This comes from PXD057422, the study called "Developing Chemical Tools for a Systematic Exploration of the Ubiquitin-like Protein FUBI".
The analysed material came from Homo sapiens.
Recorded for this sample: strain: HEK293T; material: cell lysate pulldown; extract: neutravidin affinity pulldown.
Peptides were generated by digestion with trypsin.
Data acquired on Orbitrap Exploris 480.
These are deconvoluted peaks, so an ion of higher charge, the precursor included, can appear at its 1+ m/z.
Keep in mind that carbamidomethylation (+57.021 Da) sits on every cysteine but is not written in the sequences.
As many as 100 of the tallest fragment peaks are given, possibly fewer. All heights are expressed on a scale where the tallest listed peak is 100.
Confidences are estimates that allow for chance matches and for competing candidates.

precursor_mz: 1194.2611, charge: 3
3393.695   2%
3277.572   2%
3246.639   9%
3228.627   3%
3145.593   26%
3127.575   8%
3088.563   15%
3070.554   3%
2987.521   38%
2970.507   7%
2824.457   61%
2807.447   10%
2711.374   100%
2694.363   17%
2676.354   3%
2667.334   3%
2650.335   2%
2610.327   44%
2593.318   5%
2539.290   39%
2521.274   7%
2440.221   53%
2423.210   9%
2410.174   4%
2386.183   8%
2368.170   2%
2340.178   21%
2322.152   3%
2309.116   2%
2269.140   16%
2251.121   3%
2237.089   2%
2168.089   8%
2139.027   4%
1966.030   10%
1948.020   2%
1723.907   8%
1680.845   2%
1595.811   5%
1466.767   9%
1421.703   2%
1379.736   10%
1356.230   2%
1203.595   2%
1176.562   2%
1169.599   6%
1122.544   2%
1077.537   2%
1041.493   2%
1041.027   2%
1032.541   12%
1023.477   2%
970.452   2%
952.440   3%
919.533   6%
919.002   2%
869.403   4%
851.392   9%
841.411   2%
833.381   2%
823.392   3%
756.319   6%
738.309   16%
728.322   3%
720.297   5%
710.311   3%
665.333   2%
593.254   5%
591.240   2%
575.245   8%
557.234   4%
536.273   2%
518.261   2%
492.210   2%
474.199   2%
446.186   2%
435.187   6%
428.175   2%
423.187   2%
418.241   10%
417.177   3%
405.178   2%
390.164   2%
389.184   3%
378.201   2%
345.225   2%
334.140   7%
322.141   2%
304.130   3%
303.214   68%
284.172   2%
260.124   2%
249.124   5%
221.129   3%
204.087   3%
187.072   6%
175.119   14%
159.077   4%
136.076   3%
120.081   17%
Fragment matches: F immonium 120.08; Y immonium 136.08; a(2) 159.08; y(1) 175.12; b(2) 187.07; int. FT-CO 221.13; int. FT 249.12; int. TGT 260.12; y(2) 303.21; int. GTY-H2O 304.13; int. GTY 322.14; b(3) 334.14; int. TYI 378.20; b(4)-H2O 417.18; y(3) 418.24; int. TGTY 423.19; b(4) 435.19; b(5)-H2O 474.20; b(5) 492.21; b(6)-H2O 575.25; b(6) 593.25; a(7) 728.32; b(7)-H2O 738.31; b(7) 756.32; a(8) 841.41; b(8)-H2O 851.39; b(8) 869.40; y(16)(2+) 919.00; b(9)-H2O 952.44; b(9) 970.45; b(10)-H2O 1023.48; y(9) 1032.54; y(18)(2+) 1041.03; b(10) 1041.49; b(11)-H2O 1122.54; y(10) 1169.60; y(12) 1379.74; y(13) 1466.77; y(14) 1595.81; y(15) 1723.91; y(17)-H2O 1948.02; y(17) 1966.03; y(19) 2168.09; y(20)-H2O 2251.12; y(20) 2269.14; y(21)-H2O 2322.15; y(21) 2340.18; y(22)-H2O 2423.21; y(24)-H2O 2593.32; y(25)-H2O 2694.36; y(26)-H2O 2807.45; y(27)-H2O 2970.51
Top hit: GEFTGTYITAVTATSN[Deamidated]EIKESPLHGTQNTIN[Deamidated]KR
P(correct): 0.98
Modified residues: deamidation on N16 and deamidation on N31
Formula: C154H246N42O56
Precursor error: -2.2 ppm
Bonds covered: 24 of 32
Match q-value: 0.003
From protein: Avidin (AVD, P02701)
Location: 51-83
Species: Gallus gallus
Observed mass: 3579.761 Da
Order not shown by the fragments: G1-E2, V11-T12, P22-L23, G25-I30